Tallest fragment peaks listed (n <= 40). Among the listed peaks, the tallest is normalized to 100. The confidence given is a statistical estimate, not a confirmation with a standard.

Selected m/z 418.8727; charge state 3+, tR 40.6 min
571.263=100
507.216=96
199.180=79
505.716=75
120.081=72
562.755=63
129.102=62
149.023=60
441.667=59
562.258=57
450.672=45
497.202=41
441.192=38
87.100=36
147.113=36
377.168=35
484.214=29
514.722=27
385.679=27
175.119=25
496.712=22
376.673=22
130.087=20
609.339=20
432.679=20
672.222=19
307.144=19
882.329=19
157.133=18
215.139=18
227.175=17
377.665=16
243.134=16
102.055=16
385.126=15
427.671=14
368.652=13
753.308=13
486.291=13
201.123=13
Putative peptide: IIEENFPNIK and a calcium ion in place of two protons (+37.947 Da), position not fixed by the fragments (prob. 20%) / IIEENFPNLK with a calcium ion in place of two protons (+37.947 Da); the site is not settled (prob. 20%)
Mass alone cannot separate the I and L versions.
Measured neutral mass: 1253.596 Da
Ion assignments, taking the likeliest candidate: 102.055: imm E, 120.081: imm F, 129.102: y1-H2O, 130.087: y1-NH3, 147.113: y1, 199.180: a2, 215.139: int. IE-CO, 227.175: b2, 243.134: int. IE, 441.192: y7-H2O²⁺, 505.716: y8-H2O²⁺, 514.722: y8²⁺, 562.258: y9-H2O²⁺, 562.755: y9-NH3²⁺, 571.263: y9²⁺

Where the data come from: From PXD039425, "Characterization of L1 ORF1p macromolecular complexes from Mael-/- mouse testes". The analysed material came from Mus musculus. Recorded for this sample: strain: C57BL/6; material: testis extract; genotype: Mael knockout; time: 3 months of age; treatment: anti-ORF1p immunoprecipitation; rnase treatment: RNase A, T1 and I. The protein sample was treated with trypsin for digestion. Mass spectrometer: Q Exactive. Fragmentation method: HCD.